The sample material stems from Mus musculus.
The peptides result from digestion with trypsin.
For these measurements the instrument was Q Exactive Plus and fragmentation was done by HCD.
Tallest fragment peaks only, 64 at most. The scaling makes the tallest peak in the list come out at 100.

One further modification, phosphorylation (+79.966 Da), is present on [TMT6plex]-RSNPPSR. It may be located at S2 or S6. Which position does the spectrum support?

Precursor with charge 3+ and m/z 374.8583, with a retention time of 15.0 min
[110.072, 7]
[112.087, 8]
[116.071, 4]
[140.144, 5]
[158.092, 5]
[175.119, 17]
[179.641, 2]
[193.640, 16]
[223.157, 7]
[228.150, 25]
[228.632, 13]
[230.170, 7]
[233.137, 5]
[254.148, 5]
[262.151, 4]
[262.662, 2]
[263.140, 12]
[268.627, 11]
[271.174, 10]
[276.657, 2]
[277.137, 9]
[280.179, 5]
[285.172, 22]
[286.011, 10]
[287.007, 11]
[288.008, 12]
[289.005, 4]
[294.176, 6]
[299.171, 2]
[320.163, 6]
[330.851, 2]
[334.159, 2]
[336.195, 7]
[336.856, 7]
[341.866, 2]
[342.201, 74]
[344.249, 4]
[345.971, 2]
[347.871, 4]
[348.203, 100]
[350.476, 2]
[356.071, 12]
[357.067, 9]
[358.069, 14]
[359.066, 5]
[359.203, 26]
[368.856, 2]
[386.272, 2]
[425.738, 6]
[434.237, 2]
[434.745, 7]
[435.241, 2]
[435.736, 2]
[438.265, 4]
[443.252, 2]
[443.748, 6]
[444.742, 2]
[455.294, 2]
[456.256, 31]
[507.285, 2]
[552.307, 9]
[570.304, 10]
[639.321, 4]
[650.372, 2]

The site that agrees with y(4) 2+ at 228.632, y(3) at 359.203 and y(4) at 456.256 is S2 and not S6. [TMT6plex]-RS[Phospho]NPPSR, modified at S2.

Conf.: very high, 99%
Fragment ions: {"R-NH3 immonium": 112.09, "y(1)-NH3": 158.09, "y(1)": 175.12, "b(1) 2+": 193.64, "b(2)-H3PO4 2+": 228.15, "y(4) 2+": 228.63, "cleaved tag": 230.17, "y(2)": 262.15, "b(2)-NH3 2+": 268.63, "b(2) 2+": 277.14, "b(3)-H3PO4 2+": 285.17, "y(6)-H3PO4 2+": 320.16, "b(3) 2+": 334.16, "precursor-H3PO4 3+": 342.20, "y(3)": 359.20, "precursor-H2O 3+": 368.86, "b(1)": 386.27, "b(6)-H3PO4 2+": 425.74, "b(2)-H3PO4": 455.29, "y(4)": 456.26, "y(5)": 570.30, "a(3)": 639.32}